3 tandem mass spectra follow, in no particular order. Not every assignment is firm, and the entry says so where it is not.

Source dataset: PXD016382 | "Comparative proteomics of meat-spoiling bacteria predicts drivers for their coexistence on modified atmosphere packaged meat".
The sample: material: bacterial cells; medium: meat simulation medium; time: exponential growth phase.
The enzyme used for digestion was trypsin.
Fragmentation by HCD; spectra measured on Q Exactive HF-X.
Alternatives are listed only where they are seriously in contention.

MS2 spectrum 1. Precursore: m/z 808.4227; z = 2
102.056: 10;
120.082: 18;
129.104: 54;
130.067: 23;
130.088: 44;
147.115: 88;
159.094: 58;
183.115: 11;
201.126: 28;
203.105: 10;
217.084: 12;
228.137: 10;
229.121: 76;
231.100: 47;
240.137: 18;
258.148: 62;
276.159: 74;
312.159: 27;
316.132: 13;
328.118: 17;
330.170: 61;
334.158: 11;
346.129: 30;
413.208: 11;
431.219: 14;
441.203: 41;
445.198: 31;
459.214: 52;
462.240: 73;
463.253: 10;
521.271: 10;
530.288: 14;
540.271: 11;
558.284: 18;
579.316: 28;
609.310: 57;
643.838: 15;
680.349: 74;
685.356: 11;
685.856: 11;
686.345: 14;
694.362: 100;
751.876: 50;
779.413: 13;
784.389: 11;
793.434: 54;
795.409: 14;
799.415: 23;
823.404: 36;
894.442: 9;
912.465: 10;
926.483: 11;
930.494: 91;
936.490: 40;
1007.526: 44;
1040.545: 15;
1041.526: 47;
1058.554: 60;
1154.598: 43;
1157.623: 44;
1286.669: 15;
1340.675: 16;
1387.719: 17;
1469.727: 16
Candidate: IDTEVQHLAFWEK, 0.99
Bonds covered: 12 of 12 | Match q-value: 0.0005 | Species: Leuconostoc gelidum | Specificity: one end was not made by the enzyme | Order taken from the database: none
Explained peaks: y11 2+ 694.362 | y7 930.494 | y1 147.115 | b2 229.121 | y5 680.349 | y2 276.159 | y3 462.240 | y2-H2O 258.148 | b3 330.170 | y8 1058.554 | W immonium 159.094 | y4 609.310 | y6 793.434 | y1-H2O 129.104 | b4 459.214 | y12 2+ 751.876 | int TE 231.100 | y8-NH3 1041.526 | y1-NH3 130.088 | y9 1157.623 | b9 1007.526 | b10 1154.598 | b4-H2O 441.203 | b8 936.490 | b7 823.404 | int DTEV 445.198 | int DTE 346.129 | a2 201.126 | y9 2+ 579.316 | b3-H2O 312.159 | parent-H2O 2+ 799.415 | b5 558.284 | F immonium 120.082 | int DTE-H2O 328.118 | y11 1387.719 | b11 1340.675 | b12 1469.727 | y8-H2O 1040.545 | y10 2+ 643.838 | y10 1286.669 | a7 795.409 | a5 530.288 | b6 686.345 | a4 431.219 | int WE 316.132 | int DT 217.084 | b5-H2O 540.271 | int FW 334.158 | y11-NH3 2+ 685.856 | y11-H2O 2+ 685.356 | E immonium 102.056 | int TE-CO 203.105 | y8-NH3 2+ 521.271 | int VQ 228.137

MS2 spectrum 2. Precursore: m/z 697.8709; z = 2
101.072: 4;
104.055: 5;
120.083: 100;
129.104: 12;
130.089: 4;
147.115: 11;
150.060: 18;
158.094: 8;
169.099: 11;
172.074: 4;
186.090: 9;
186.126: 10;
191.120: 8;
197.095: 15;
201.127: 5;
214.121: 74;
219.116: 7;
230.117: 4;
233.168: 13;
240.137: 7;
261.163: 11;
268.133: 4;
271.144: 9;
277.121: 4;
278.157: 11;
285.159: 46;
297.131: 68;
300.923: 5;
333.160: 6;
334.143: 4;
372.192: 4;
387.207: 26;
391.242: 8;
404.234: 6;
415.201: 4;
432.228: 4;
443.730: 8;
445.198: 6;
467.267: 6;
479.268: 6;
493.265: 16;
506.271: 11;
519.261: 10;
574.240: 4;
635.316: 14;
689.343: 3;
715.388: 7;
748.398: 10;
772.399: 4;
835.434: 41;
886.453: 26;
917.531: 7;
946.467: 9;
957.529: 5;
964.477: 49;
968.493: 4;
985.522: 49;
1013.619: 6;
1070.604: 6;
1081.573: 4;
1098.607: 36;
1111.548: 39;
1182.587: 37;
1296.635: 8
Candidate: KAGDFPVGNVIFM, 0.99
Bonds covered: 7 of 12 | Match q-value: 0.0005 | Species: Leuconostoc gelidum | Specificity: one end was not made by the enzyme | Order taken from the database: K1-D4, P6-V7, G8-N9
Explained peaks: F immonium 120.083 | y2 297.131 | b10 985.522 | b11 1098.607 | b9 886.453 | y1 150.060 | b10 2+ 493.265 | b5 519.261 | int VGN 271.144 | b9 2+ 443.730 | b3-NH3 240.137 | b7 715.388 | int PVGNV 467.267 | a10 957.529 | M immonium 104.055 | b11-NH3 1081.573 | b10-NH3 968.493 | b4 372.192

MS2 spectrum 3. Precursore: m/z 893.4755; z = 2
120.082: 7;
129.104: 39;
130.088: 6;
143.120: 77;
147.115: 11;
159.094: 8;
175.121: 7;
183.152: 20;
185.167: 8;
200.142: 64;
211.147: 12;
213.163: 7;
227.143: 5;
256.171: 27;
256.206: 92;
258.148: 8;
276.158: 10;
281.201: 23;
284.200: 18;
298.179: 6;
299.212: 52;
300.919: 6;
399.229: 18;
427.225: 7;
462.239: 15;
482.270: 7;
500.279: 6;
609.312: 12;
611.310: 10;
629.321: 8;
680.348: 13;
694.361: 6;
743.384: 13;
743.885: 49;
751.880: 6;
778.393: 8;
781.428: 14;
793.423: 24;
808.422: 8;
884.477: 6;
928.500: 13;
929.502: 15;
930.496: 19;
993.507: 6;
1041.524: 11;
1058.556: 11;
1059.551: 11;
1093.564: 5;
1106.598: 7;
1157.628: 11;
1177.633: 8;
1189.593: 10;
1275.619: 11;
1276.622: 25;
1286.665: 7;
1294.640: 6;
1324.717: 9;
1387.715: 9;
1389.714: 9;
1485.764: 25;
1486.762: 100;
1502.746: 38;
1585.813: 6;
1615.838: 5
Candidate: [+57.0215]-LIDTEVQHLAFWEK, 0.70
Explained peaks: a2 256.206 | a1 143.120 | y1-H2O 129.104 | y12 1502.746 | y6 793.423 | y7 930.496 | b3 399.229 | b2 284.200 | y3 462.239 | y5 680.348 | y4 609.312 | y8-NH3 1041.524 | y1 147.115 | y8 iso1 1059.551 | y9 1157.628 | y8 1058.556 | b5-H2O 611.310 | y2 276.158 | y11 1387.715 | b11 1324.717 | b5 629.321 | b10 1177.633 | y13 2+ 808.422 | W immonium 159.094 | y2-H2O 258.148 | b4-H2O 482.270 | F immonium 120.082 | b9 1106.598 | y10 1286.665 | y11 2+ 694.361 | y12 2+ 751.880 | b8 993.507 | y1-NH3 130.088 | b4 500.279 | parent-H2O 2+ 884.477 | y13 1615.838